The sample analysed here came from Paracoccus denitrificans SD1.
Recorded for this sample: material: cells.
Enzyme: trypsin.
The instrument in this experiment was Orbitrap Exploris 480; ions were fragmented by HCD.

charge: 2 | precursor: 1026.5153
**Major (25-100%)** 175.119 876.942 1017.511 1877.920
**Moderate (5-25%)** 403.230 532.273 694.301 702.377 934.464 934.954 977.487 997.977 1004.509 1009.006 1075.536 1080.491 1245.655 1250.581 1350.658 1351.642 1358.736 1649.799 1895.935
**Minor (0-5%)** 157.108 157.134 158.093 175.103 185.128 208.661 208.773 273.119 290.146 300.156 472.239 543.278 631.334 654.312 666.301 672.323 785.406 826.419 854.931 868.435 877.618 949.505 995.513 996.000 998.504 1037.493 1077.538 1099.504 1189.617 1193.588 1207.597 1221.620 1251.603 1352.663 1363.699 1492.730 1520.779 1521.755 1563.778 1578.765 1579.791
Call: LADTAAELGLPFEAVELDR, carrying a sodium ion in place of a proton (+21.982 Da) at an undetermined site (good)
Protein match: Iminosuccinate reductase (bhcD, A1B8Z0) | Neutral mass: 2051.016 Da
Fragment matches: 175.12: y1, 290.15: y2, 403.23: y3, 532.27: y4, 631.33: y5, 702.38: y6, 1075.54: y9, 1245.66: y11, 1358.74: y12, 826.42: y15^2, 876.94: y16^2, 934.46: y17^2, 185.13: b2, 300.16: b3, 472.24: b5, 543.28: b6, 694.30: b7, 977.49: b10, 1221.62: b12, 1350.66: b13, 1520.78: b15, 1649.80: b16, 1877.92: b18, 157.11: y1-H2O, 158.09: y1-NH3, 273.12: y2-NH3, 1492.73: y13-NH3, 1563.78: y14-NH3, 868.44: y16-NH3^2, 157.13: a2, 1017.51: p-H2O^2